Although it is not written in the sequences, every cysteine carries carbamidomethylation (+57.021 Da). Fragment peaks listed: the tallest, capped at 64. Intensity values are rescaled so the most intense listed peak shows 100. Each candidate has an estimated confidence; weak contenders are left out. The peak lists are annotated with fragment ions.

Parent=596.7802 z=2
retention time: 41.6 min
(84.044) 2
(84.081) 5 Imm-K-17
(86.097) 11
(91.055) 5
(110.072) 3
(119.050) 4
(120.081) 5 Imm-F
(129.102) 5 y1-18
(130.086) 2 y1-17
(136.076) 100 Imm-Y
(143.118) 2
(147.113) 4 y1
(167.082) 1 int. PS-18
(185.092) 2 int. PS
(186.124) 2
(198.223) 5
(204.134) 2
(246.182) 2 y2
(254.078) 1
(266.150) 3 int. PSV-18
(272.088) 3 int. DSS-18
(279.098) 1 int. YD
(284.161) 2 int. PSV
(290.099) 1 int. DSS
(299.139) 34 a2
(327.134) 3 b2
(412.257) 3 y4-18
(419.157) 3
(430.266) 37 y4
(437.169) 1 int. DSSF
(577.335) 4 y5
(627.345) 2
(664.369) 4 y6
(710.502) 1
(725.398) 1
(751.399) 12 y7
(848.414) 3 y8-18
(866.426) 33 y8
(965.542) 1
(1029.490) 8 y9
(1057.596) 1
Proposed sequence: YYDSSFPSVK (0.99)
Calculated monoisotopic mass: 1191.5448 Da
Bond coverage: 8 of 9
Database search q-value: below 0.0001
Source protein: Coatomer subunit zeta (G4V8D5)
Protein positions: 27-36
Observed mass: 1191.546 Da

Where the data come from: The sample comes from Schistosoma mansoni. Experimental condition: material: esophageal fragment; time: adult, 45 days after mouse infection. Protease: trypsin.